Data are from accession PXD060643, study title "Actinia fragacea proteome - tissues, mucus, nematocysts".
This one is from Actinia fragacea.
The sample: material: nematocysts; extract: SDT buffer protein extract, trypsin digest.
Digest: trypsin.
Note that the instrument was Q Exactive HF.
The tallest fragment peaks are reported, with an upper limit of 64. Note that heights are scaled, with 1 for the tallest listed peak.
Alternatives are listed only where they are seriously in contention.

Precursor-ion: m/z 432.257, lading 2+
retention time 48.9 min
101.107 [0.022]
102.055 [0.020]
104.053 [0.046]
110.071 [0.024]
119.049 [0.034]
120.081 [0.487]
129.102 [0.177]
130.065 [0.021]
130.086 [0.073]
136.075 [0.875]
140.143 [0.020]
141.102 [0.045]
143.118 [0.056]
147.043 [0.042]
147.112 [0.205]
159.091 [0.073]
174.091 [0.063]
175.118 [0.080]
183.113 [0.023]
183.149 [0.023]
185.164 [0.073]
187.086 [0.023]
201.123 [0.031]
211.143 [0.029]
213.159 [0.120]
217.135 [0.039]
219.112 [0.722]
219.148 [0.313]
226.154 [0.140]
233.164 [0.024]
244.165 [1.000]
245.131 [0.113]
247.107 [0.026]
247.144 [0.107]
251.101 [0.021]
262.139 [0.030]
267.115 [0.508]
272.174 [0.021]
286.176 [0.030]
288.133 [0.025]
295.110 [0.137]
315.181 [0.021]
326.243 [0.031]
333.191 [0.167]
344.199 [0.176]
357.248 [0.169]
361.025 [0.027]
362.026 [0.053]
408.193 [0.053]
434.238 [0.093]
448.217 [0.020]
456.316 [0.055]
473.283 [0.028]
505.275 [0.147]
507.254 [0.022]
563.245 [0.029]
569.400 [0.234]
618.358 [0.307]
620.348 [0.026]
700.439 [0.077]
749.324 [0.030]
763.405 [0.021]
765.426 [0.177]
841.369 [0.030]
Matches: {"YMLVIPK": "99%"}
Elemental formula: C42H70N8O9S
Explained intensity: 55%
Backbone bonds with an ion: 6 of 6
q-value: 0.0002
Protein: Titin-like isoform X3 (LOC116288075, A0A6P8HDK5)
Order not fixed by the main ion series: none
Labelled peaks: y2 244.165; immonium Y 136.075; a2 267.115; y5 569.400; y1 147.112; y1-18 129.102; MLV internal 344.199; y3 357.248; y2-18 226.154; b2 295.110; LV internal 213.159; ML internal 245.131; y6 700.439; LV-28 internal 185.164; y1-17 130.086; y4 456.316; b3 408.193; immonium M 104.053; ML-28 internal 217.135; LVI internal 326.243; IP internal 211.143; b5 620.348; IP-28 internal 183.149; immonium K 101.107